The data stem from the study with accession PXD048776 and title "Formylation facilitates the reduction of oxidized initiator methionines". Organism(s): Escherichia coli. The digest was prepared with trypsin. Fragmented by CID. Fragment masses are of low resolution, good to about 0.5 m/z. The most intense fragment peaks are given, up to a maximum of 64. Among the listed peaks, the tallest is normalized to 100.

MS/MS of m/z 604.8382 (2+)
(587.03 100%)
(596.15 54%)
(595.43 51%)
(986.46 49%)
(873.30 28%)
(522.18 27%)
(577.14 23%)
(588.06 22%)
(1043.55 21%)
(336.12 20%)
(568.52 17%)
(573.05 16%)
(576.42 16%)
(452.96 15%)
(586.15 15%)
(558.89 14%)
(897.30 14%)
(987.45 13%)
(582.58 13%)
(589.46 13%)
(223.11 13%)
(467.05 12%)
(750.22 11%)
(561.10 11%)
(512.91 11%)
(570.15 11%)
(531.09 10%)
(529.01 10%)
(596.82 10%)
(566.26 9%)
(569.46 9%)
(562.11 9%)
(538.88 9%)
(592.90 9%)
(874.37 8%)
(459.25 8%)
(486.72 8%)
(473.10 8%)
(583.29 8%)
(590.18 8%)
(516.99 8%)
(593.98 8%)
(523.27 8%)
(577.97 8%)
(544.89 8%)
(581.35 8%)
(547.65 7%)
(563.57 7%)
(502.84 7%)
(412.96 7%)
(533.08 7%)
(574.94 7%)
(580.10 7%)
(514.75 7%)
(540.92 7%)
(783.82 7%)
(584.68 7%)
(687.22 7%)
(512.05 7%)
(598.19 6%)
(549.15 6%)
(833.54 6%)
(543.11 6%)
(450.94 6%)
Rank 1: IVVFNNSVLGF
Confidence: near certain
Modified residues: none | Error: +1.4 ppm | Explained intensity: 33% | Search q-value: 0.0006 | Organism: Escherichia coli | Order not shown by the fragments: I1-V3, S7-V8
Assignments:
- 596.15: parent-H2O^2
- 986.46: b9
- 873.30: b8
- 522.18: y5
- 1043.55: b10
- 336.12: y3
- 573.05: b5
- 897.30: y8
- 987.45: b9+i
- 223.11: y2
- 750.22: y7
- 874.37: b8+i
- 459.25: b4
- 523.27: y5+i
- 687.22: b6